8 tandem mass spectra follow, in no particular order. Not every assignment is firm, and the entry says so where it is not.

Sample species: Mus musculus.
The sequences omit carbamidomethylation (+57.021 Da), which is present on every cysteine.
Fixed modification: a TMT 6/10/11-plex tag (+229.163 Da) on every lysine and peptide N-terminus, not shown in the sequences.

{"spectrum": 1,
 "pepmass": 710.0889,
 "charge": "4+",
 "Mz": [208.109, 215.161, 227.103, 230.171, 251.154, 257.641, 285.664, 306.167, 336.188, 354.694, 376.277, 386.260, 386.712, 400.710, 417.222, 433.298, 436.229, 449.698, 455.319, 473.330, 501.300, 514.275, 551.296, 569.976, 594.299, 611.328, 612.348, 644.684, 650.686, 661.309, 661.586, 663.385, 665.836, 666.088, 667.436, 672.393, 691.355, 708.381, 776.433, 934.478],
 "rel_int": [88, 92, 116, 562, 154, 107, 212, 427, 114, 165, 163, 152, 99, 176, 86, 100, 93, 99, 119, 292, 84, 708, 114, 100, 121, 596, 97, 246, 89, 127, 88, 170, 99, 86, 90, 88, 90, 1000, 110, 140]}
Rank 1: RDS[+79.9663]TEAPKPESS[+79.9663]PEPPPGQGR [0.65]; RDS[+79.9663]TEAPKPES[+79.9663]SPEPPPGQGR [0.20]; RDST[+79.9663]EAPKPESS[+79.9663]PEPPPGQGR [0.10]
Taxon: Mus musculus
Annotated peaks, assuming the first: 227.10 is int(PE); 230.17 is tag ion; 251.15 is b2++; 257.64 is y5++; 285.66 is b3-H3PO4++; 306.17 is y6++; 336.19 is b4-H3PO4++; 354.69 is y7++; 400.71 is b5-H3PO4++; 417.22 is y4; 436.23 is b6-H3PO4++; 449.70 is b5++; 455.32 is int(PK); 501.30 is b2; 514.28 is y5; 594.30 is y6-NH3; 611.33 is y6; 663.39 is b8-H3PO4++; 691.36 is y7-NH3; 708.38 is y7; 776.43 is b10-H3PO4++; 934.48 is y9

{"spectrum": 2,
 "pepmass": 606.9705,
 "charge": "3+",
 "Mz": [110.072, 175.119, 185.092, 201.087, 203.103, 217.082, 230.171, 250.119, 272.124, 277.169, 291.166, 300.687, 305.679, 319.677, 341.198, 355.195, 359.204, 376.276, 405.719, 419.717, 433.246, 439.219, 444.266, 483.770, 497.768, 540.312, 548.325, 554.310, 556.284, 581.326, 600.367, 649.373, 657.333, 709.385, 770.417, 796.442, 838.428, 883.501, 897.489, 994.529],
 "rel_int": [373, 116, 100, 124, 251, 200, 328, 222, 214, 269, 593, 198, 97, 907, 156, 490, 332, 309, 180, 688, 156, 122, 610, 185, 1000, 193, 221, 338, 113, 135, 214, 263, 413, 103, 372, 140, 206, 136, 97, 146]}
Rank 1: VDHGAEIITQS[+79.9663]PSR [0.90]; VDHGAEIITQSPS[+79.9663]R [0.05]
Explained intensity: 56% | Taxon: Mus musculus
Annotated peaks, assuming the first: 110.07 is imm H; 175.12 is y1; 185.09 is int(PS); 201.09 is int(AE); 230.17 is tag ion; 291.17 is b3++; 319.68 is b4++; 341.20 is y3-H2O; 355.20 is b5++; 359.20 is y3; 419.72 is b6++; 444.27 is b2; 556.28 is y5-H3PO4; 581.33 is b3; 657.33 is y6-H3PO4; 709.39 is b5; 770.42 is y7-H3PO4; 838.43 is b6; 883.50 is y8-H3PO4

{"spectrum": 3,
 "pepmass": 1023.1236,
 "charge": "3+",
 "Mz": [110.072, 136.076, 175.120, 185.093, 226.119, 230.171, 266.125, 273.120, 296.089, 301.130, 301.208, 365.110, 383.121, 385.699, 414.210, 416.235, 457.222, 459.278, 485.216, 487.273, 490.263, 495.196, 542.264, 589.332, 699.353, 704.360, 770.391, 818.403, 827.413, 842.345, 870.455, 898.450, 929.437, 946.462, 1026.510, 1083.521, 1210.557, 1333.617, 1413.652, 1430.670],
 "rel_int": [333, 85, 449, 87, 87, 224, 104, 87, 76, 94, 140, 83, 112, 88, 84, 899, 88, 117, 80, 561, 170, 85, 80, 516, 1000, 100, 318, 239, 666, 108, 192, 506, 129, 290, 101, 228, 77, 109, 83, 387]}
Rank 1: ADAPDAGAQS[+79.9663]DSELPSYHQNDVSLDR [0.60]; ADAPDAGAQSDS[+79.9663]ELPSYHQNDVSLDR [0.40]
Taxon: Mus musculus
Annotated peaks, assuming the first: 110.07 is imm H; 136.08 is imm Y; 175.12 is y1; 185.09 is int(PS); 230.17 is tag ion; 266.13 is int(HQ); 273.12 is y2-NH3; 301.13 is int(YH); 301.21 is b1; 416.24 is b2; 459.28 is a3; 485.22 is int(PSYH); 487.27 is b3; 490.26 is y4; 495.20 is int(HQND); 542.26 is y9++; 589.33 is y5; 699.35 is b5; 704.36 is y6; 770.39 is b6; 818.40 is y7; 827.41 is b7; 870.46 is a8; 898.45 is b8; 929.44 is y8-NH3; 946.46 is y8; 1026.51 is b9; 1083.52 is y9; 1210.56 is b11-H3PO4; 1333.62 is y11; 1413.65 is y12-NH3; 1430.67 is y12

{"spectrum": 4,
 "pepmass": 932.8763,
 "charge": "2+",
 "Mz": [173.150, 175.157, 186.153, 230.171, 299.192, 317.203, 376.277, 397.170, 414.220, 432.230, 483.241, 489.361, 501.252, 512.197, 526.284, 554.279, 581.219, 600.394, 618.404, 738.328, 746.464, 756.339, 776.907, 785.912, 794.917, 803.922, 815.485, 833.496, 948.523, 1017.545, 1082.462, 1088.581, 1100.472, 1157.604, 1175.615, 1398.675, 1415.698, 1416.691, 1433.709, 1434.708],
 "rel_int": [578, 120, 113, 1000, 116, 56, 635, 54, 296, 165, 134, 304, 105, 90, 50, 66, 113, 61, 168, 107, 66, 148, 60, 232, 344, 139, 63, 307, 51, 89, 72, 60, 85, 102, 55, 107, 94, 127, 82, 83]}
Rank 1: S[+79.9663]DS[+79.9663]AS[+79.9663]DSQEIK [0.98]
Explained intensity: 50% | Taxon: Mus musculus
Annotated peaks: 230.17 is tag ion; 376.28 is y1; 397.17 is b1; 414.22 is b2-H3PO4; 489.36 is y2; 512.20 is b2; 581.22 is b3-H3PO4; 600.39 is y3-H2O; 618.40 is y3; 746.46 is y4; 815.49 is y5-H2O; 833.50 is y5; 948.52 is y6; 1017.55 is y7-H3PO4; 1088.58 is y8-H3PO4

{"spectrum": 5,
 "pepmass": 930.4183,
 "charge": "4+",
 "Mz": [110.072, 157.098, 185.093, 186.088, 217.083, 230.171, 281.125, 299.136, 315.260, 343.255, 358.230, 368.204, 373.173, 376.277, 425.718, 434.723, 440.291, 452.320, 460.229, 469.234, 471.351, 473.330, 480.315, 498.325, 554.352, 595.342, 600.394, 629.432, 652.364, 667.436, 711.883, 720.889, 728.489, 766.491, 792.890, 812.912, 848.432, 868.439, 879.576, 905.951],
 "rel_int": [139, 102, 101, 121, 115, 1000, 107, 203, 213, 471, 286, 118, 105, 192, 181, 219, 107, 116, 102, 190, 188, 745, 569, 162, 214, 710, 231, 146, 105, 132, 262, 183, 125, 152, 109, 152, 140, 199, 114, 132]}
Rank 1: not identified

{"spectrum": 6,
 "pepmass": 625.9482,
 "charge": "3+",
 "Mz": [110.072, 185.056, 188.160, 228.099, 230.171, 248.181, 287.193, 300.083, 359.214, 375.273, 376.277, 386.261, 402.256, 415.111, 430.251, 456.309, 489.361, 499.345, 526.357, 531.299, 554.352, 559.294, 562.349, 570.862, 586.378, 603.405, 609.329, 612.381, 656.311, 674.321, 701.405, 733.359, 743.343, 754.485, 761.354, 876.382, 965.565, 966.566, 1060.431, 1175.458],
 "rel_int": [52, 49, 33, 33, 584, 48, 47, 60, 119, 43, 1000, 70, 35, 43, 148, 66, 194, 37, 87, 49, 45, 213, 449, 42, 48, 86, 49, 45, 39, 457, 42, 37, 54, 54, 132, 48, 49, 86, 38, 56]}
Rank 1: EAEDSDS[+79.9663]DDNIK [0.99]
Explained intensity: 69% | Taxon: Mus musculus
Annotated peaks: 230.17 is tag ion; 359.21 is b1; 376.28 is y1; 402.26 is a2; 430.25 is b2; 489.36 is y2; 531.30 is a3; 559.29 is b3; 586.38 is y3-NH3; 603.41 is y3; 656.31 is b4-H2O; 674.32 is b4; 701.41 is y4-NH3; 733.36 is a5; 743.34 is b5-H2O; 761.35 is b5; 876.38 is b6; 1060.43 is b8-H3PO4; 1175.46 is b9-H3PO4

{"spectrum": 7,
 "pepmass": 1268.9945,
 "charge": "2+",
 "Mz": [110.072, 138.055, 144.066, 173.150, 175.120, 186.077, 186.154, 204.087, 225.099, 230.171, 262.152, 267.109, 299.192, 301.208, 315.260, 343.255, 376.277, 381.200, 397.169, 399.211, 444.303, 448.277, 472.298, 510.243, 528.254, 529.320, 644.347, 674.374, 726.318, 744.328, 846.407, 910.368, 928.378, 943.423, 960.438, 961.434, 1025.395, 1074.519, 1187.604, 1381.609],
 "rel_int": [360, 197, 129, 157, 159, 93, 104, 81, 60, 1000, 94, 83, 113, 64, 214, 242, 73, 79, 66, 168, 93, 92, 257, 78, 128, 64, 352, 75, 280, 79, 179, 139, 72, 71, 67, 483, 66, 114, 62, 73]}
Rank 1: LEGDSDDLLEDS[+79.9663]DS[+79.9663]EEHSR [0.98]
Explained intensity: 73% | Taxon: Mus musculus
Annotated peaks: 110.07 is imm H; 175.12 is y1; 225.10 is int(HS); 230.17 is tag ion; 262.15 is y2; 267.11 is int(EH); 315.26 is a1; 343.26 is b1; 381.20 is y3-H2O; 399.21 is y3; 444.30 is a2; 472.30 is b2; 510.24 is y4-H2O; 528.25 is y4; 529.32 is b3; 644.35 is b4; 726.32 is y6-H3PO4; 846.41 is b6; 943.42 is b7-H2O; 961.43 is b7; 1074.52 is b8; 1187.60 is b9

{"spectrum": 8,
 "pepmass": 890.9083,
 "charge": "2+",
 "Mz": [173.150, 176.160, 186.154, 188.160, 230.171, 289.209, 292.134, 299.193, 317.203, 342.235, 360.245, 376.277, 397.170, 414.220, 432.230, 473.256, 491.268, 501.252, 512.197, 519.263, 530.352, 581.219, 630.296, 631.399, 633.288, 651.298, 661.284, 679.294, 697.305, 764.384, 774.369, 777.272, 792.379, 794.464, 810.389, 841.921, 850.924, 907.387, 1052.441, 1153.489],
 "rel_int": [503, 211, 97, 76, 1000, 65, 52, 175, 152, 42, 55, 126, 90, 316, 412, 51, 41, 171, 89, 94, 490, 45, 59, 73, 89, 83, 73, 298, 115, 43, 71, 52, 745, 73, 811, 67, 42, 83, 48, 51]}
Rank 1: SDSEGS[+79.9663]DYTPGK [0.45]; S[+79.9663]DSEGSDYTPGK [0.40]; SDS[+79.9663]EGSDYTPGK [0.15]
Taxon: Mus musculus
Annotated peaks, assuming the first: 230.17 is tag ion; 289.21 is a1; 317.20 is b1; 376.28 is y1; 414.22 is b2-H2O; 432.23 is b2; 491.27 is a3; 501.25 is b3-H2O; 519.26 is b3; 530.35 is y3; 630.30 is b4-H2O; 631.40 is y4; 794.46 is y5; 841.92 is precursor-H3PO4++; 1052.44 is b8-H3PO4; 1153.49 is b9-H3PO4